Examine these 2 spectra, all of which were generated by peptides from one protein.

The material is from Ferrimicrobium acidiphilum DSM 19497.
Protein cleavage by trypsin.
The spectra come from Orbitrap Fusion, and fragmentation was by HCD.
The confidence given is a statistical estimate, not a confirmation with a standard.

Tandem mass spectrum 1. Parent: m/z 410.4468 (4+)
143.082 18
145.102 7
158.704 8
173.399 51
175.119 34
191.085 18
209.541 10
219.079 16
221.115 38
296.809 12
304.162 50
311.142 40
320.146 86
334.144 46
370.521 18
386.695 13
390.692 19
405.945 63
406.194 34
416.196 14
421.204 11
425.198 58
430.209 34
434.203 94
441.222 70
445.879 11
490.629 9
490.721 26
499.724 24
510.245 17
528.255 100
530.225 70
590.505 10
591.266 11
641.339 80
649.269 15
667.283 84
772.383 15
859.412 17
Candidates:
#1 ERQ(+0.98)DHLSMLSHER (0.95)
Matched peaks: 175.119 = y1; 304.162 = y2; 441.222 = y3; 221.115 = y3 2+; 528.255 = y4; 641.339 = y5; 772.383 = y6; 386.695 = y6 2+; 859.412 = y7; 430.209 = y7 2+; 370.521 = y9 3+; 530.225 = b4; 667.283 = b5; 334.144 = b5 2+; 390.692 = b6 2+; 434.203 = b7 2+; 499.724 = b8 2+; 445.879 = b11 3+; 510.245 = y4-H2O; 421.204 = y7-H2O 2+; 649.269 = b5-H2O; 425.198 = b7-H2O 2+; 490.721 = b8-H2O 2+; 591.266 = b10-NH3 2+; 405.945 = precursor-H2O 4+; 406.194 = precursor-NH3 4+; 191.085 = int(SM-CO); 219.079 = int(SM)

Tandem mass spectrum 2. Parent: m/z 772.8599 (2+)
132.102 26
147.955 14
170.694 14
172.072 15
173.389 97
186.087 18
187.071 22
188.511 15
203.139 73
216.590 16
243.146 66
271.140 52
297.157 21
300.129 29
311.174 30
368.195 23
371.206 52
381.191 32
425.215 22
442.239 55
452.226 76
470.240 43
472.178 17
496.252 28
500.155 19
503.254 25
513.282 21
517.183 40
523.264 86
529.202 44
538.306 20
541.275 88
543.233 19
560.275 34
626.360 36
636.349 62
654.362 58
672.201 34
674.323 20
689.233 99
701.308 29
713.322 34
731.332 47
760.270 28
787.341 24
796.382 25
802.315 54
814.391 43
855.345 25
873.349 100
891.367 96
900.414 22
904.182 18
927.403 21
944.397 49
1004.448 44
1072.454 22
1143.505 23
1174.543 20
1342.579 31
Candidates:
#1 GGGVGAAALC(+57.02)GGGGQGDAL (0.99)
Matched peaks: 132.102 = y1; 203.139 = y2; 503.254 = y5; 560.275 = y6; 674.323 = y8; 731.332 = y9; 891.367 = y10; 1004.448 = y11; 172.072 = b3; 271.140 = b4; 470.240 = b7; 541.275 = b8; 654.362 = b9; 814.391 = b10; 1342.579 = b17; 543.233 = y6-NH3; 713.322 = y9-H2O; 873.349 = y10-H2O; 381.191 = b6-H2O; 452.226 = b7-H2O; 523.264 = b8-H2O; 636.349 = b9-H2O; 796.382 = b10-H2O; 243.146 = a4; 442.239 = a7; 513.282 = a8; 626.360 = a9; 186.087 = int(GQ); 187.071 = int(DA); 300.129 = int(GGGQ)

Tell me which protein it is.
Probable acetyl-CoA acetyltransferase (FEAC_16510, A0A0D8FTW0).

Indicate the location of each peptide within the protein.
ERQDHLSMLSHER (173-185), GGGVGAAALCGGGGQGDAL (370-388).

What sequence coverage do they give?
The peptides include 32 of the 393 residues of the protein (8%).